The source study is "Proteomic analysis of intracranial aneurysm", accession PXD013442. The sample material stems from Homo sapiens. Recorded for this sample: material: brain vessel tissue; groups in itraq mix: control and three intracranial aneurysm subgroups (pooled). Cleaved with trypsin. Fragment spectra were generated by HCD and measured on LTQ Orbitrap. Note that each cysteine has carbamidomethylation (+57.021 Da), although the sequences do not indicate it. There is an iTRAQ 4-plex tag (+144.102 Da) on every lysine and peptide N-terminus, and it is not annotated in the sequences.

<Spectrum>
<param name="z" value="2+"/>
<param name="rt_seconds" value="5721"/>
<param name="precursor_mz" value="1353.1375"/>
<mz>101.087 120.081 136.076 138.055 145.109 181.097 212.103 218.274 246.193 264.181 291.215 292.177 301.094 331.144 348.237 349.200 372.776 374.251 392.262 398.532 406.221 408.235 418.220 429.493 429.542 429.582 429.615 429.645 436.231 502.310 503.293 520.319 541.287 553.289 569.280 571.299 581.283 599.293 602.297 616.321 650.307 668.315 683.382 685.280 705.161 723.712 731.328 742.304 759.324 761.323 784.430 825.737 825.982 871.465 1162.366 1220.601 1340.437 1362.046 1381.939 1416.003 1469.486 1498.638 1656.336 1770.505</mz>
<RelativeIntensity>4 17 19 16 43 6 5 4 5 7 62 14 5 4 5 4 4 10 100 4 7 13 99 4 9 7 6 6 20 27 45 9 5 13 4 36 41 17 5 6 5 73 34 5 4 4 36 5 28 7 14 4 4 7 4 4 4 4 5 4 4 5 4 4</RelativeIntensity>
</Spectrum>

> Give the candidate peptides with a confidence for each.
FGSYCPTTCGIADFLSTYQTK
Conf.: confident, 99%

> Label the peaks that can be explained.
291.215 y1
392.262 y2
520.319 y3
683.382 y4
784.430 y5
871.465 y6
292.177 b1
349.200 b2
436.231 b3
599.293 b4
759.324 b5
374.251 y2-H2O
502.310 y3-H2O
503.293 y3-NH3
418.220 b3-H2O
581.283 b4-H2O
264.181 a1
408.235 a3
571.299 a4
731.328 a5
331.144 internal CGI
120.081 F immonium
136.076 Y immonium
145.109 cleaved tag

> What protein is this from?
Fibrinogen gamma chain (FGG, P02679), residues 41 to 61.